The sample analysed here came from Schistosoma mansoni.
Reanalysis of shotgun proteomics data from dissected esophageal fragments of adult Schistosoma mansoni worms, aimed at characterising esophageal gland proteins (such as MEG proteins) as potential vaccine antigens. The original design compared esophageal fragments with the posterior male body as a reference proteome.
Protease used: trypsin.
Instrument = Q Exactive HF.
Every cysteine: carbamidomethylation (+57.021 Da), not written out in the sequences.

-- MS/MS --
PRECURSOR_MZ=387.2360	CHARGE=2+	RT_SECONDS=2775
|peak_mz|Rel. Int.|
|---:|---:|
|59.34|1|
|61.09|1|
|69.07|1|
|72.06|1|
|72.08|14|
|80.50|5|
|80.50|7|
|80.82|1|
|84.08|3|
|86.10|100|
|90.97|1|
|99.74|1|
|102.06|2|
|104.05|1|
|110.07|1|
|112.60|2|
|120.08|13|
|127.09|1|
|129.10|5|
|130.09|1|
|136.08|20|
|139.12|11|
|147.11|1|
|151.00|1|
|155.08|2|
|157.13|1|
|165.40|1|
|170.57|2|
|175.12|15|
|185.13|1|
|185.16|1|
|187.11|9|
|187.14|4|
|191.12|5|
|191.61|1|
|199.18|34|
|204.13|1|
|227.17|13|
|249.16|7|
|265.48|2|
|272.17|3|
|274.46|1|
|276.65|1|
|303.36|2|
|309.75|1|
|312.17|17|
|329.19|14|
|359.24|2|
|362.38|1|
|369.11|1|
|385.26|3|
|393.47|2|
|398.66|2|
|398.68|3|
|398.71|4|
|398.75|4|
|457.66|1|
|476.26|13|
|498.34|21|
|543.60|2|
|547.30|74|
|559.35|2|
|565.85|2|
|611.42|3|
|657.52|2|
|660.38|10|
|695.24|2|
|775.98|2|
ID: LLAFPGR (secure, 99%)
PTMs: none
Matched intensity: 63%
Backbone bonds with an ion: 5 of 6
Observed mass: 772.457 Da
Residues the ladder does not order: P5-G6
Fragment matches: 86.10 imm L/I; 120.08 imm F; 127.09 internal PG-28; 155.08 internal PG; 157.13 internal LA-28; 175.12 y1; 185.13 internal LA; 199.18 a2; 227.17 b2; 312.17 y3-17; 329.19 y3; 476.26 y4; 547.30 y5; 660.38 y6